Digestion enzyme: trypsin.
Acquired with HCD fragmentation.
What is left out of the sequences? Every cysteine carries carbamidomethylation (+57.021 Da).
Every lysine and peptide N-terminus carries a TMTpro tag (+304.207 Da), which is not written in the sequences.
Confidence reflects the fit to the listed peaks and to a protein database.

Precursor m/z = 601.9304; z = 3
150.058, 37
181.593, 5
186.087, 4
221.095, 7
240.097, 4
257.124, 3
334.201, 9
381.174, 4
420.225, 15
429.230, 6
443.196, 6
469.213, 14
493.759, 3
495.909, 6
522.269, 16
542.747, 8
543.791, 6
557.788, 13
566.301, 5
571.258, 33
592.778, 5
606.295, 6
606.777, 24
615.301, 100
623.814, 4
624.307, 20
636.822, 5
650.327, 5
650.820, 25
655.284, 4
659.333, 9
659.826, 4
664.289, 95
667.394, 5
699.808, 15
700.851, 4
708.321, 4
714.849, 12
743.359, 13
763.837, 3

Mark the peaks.
y_1 = 150.058 | internal QG = 186.087 | y_2 = 221.095 | internal AQG = 257.124 | b_3-H3PO4++ = 334.201 | b_5-H3PO4++ = 420.225 | b_5++ = 469.213 | b_6-H3PO4++ = 493.759 | b_7-H3PO4++ = 522.269 | b_6++ = 542.747 | b_8-H3PO4++ = 557.788 | b_7++ = 571.258 | b_8++ = 606.777 | b_9-H3PO4++ = 615.301 | b_10-H3PO4++ = 650.820 | b_9-H2O++ = 655.284 | b_9++ = 664.289 | b_3-H3PO4 = 667.394 | b_10++ = 699.808 | b_11-H3PO4++ = 714.849 | b_12-H3PO4++ = 743.359 | b_11++ = 763.837

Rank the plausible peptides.
RHS(ph)GDFGADAQGAM - very strong